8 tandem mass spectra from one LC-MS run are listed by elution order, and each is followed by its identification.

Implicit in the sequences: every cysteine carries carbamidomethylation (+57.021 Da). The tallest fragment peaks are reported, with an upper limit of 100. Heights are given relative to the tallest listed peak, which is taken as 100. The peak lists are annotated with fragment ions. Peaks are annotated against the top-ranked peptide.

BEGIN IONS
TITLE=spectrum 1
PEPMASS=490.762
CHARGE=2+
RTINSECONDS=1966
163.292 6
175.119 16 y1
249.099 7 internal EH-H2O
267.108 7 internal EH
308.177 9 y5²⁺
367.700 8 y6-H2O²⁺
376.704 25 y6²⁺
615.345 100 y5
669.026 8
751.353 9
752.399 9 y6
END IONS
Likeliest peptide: VEHPELTR, probability 0.90
Species: Pseudomonas aeruginosa

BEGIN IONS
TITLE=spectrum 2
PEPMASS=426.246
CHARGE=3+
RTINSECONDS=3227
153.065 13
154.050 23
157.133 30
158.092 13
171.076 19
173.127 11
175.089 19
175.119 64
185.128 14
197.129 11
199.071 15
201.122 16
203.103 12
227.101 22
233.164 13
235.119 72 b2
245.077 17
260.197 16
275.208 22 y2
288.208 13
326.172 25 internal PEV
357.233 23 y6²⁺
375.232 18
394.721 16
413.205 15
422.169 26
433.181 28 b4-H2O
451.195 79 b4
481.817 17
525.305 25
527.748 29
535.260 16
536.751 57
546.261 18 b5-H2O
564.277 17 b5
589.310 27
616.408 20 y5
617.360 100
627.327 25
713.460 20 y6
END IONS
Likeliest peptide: HPSEIPEVIKK, probability 0.99
Species: Pseudomonas aeruginosa

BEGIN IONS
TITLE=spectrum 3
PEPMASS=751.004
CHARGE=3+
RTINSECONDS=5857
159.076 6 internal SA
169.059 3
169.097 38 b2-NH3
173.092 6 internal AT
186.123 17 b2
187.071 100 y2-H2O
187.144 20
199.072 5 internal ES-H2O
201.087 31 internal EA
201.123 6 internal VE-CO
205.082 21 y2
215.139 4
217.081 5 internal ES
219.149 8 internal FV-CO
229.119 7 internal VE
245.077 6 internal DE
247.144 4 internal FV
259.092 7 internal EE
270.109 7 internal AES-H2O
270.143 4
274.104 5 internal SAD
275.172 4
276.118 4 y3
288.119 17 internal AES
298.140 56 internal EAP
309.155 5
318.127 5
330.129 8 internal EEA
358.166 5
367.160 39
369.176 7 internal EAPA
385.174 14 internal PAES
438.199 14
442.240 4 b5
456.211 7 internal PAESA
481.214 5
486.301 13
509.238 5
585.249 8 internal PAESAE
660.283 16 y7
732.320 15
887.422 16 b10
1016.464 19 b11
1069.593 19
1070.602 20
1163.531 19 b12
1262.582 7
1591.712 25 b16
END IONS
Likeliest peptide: GKQGAATSADEFVEEAPAESAEG, probability 0.90
Species: Pseudomonas aeruginosa

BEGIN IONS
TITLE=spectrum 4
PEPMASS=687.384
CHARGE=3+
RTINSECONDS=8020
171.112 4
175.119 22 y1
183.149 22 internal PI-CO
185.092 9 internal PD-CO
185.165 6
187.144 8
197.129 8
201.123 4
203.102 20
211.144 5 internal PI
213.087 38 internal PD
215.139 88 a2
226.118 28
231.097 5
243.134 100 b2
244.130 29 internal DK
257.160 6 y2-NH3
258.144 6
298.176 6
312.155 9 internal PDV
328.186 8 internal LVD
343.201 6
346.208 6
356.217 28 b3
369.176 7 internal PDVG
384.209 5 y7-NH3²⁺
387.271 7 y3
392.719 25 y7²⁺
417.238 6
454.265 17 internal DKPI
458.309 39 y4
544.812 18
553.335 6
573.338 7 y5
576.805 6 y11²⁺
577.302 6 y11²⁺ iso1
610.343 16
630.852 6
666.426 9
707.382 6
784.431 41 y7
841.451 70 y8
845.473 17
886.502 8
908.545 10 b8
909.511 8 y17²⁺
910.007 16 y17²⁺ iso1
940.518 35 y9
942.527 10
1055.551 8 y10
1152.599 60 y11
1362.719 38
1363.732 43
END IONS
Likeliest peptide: IELVDKPIPDVGPNDALVR, probability 0.99
Species: Pseudomonas aeruginosa

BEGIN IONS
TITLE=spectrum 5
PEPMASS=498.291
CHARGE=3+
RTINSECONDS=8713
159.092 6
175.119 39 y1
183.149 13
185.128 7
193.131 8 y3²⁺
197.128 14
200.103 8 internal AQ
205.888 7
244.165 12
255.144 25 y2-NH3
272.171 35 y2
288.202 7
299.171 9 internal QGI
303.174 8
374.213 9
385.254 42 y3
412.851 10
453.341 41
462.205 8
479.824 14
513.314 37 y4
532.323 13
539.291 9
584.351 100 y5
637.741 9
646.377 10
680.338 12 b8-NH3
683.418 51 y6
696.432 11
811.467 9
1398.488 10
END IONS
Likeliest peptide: AGNQGIGVIVAQLPR, probability 0.90
Species: Pseudomonas aeruginosa

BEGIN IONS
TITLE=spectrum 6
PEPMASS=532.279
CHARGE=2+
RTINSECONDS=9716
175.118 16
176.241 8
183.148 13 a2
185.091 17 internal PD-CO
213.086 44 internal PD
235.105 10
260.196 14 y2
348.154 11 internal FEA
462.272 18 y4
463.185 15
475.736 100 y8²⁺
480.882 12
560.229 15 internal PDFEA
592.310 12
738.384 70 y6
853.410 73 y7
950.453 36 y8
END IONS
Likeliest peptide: LPDFEAMLK, probability 0.99
Species: Pseudomonas aeruginosa

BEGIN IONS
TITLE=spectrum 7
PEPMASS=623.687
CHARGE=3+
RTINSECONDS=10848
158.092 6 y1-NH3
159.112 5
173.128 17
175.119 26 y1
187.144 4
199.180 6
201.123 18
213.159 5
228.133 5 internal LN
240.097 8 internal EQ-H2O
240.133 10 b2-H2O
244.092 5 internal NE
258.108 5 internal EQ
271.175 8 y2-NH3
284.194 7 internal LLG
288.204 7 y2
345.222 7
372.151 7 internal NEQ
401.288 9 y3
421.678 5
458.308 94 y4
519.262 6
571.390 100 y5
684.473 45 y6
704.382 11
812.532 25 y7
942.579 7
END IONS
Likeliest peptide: EKSVEQLNEQLLGLLR, probability 0.90
Species: Pseudomonas aeruginosa

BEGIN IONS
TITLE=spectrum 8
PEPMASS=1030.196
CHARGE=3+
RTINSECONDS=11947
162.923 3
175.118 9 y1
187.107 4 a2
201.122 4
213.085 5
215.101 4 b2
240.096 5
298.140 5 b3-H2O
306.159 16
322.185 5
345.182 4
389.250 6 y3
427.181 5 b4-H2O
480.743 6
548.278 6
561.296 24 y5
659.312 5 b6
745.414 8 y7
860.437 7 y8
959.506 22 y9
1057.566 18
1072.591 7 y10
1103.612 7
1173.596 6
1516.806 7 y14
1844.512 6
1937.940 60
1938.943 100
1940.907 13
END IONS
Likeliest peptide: DVTELTVQQTVESAATSQQLVDLAGDLTR, probability 0.90
Species: Pseudomonas aeruginosa

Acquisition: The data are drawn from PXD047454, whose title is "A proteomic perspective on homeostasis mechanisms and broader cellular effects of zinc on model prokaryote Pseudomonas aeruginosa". This one is from Pseudomonas aeruginosa PAO1. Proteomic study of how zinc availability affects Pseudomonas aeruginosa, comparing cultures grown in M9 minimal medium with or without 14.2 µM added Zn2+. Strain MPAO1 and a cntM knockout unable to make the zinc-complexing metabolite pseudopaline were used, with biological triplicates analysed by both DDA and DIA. Conditions of this sample: material: cells; medium: M9 minimal medium; time: 16 h (mid-log phase). Enzyme: trypsin. Data were collected on Q Exactive.